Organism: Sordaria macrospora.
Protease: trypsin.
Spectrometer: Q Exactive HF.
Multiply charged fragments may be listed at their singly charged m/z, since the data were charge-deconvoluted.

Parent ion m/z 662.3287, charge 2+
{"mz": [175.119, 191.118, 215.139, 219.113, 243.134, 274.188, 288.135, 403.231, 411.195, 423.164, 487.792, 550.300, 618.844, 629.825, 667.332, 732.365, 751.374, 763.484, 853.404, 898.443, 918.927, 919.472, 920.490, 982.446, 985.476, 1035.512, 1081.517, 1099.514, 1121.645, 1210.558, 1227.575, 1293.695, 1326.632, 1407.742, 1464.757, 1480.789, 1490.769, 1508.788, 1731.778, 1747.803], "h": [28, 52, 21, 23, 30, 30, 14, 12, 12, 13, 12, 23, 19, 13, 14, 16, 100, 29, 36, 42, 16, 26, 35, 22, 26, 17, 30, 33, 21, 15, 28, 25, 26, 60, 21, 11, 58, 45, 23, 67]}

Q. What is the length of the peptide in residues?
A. Residue count: 11.

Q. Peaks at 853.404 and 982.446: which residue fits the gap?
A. The step is 129.042; glutamate (E) has residue mass 129.043 and matches it.

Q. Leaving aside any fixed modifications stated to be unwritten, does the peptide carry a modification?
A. Nope.

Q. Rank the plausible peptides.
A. LEVEGEIYESR
Confidence: probable

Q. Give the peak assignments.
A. 175.119 (y1+), 215.139 (a2+), 243.134 (b2+), 853.404 (y7+), 982.446 (y8+), 1081.517 (y9+), 1210.558 (y10+)

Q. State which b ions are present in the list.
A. b2.